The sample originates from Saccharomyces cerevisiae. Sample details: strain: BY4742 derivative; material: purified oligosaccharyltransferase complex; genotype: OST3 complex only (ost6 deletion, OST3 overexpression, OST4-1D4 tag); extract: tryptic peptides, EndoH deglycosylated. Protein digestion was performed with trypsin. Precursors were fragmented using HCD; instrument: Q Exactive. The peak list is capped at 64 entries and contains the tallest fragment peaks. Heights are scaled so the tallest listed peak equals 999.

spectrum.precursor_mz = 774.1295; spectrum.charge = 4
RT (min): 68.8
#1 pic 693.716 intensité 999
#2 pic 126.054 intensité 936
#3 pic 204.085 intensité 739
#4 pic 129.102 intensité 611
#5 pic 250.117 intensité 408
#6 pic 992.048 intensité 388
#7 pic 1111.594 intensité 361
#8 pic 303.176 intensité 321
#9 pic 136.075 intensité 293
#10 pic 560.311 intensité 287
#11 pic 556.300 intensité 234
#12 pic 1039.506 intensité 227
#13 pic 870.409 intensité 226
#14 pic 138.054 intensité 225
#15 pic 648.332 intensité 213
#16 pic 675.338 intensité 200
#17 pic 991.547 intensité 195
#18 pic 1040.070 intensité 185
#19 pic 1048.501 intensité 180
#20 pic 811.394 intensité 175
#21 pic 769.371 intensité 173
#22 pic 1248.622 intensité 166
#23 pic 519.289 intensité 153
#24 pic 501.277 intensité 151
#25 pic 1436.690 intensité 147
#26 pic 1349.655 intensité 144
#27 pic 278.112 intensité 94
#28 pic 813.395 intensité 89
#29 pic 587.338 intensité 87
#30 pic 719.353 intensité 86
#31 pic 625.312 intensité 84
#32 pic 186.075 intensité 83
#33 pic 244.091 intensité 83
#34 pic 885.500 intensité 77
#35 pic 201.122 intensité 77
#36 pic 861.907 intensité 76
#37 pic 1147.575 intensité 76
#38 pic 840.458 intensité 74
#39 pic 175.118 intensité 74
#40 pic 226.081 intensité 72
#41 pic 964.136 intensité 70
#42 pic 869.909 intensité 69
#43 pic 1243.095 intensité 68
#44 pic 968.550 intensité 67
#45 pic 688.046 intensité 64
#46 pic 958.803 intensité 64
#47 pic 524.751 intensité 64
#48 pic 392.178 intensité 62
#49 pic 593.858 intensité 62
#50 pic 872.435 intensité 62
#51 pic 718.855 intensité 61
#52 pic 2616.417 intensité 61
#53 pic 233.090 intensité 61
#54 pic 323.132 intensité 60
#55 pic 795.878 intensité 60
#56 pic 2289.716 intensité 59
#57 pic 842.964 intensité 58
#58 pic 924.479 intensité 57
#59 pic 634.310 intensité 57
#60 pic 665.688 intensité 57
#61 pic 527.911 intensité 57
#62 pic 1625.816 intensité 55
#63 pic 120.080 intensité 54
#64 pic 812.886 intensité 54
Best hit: none found
Neutral mass: 3092.489 Da